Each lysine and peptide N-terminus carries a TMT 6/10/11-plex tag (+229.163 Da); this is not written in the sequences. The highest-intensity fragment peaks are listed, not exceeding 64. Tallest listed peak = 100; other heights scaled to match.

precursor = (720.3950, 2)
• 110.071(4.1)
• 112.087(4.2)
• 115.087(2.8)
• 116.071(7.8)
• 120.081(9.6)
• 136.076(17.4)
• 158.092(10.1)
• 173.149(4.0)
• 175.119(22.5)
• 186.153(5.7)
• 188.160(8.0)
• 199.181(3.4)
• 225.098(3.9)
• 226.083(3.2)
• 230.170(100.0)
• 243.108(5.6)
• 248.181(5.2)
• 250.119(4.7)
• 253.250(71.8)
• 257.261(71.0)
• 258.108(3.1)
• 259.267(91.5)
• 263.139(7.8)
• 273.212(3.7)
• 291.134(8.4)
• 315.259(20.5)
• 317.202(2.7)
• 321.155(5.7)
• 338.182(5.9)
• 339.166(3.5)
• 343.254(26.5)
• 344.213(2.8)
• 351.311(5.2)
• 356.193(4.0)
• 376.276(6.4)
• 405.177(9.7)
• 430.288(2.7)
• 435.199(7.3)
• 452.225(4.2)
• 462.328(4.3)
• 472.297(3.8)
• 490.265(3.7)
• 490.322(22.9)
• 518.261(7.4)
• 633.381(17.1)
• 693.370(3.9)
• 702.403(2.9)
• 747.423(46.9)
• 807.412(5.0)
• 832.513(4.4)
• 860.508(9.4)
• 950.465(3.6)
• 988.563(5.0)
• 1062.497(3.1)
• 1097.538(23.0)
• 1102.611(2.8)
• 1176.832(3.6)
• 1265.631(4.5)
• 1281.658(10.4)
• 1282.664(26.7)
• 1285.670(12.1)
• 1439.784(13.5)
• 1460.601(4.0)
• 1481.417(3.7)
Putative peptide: IFE[Methyl]NLQNYR (prob. 45%); LFE[Methyl]NLQNYR (prob. 45%)
Precursor neutral mass: 1438.775 Da
Peak identities, taking the likeliest candidate: y1 = 175.119, y2 = 338.182, y3 = 452.225, y5 = 693.370, y6 = 807.412, y7 = 950.465, y8 = 1097.538, b1 = 343.254, b2 = 490.322, b3 = 633.381, b4 = 747.423, b5 = 860.508, b6 = 988.563, b7 = 1102.611, y1-NH3 = 158.092, y2-NH3 = 321.155, y3-NH3 = 435.199, a1 = 315.259, a2 = 462.328, a5 = 832.513, precursor = 1439.784, internal NLQ = 356.193, internal FE[Methyl]N = 405.177, internal FE[Methyl]NL = 518.261, imm. R-NH3 = 112.087, imm. F = 120.081, imm. Y = 136.076, tag ion = 230.170

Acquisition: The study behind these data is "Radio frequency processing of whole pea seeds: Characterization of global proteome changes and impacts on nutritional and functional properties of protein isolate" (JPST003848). Biological source: Lathyrus oleraceus subsp. oleraceus. The sample: material: seed protein isolate. The protease used was trypsin. Instrument | Q Exactive.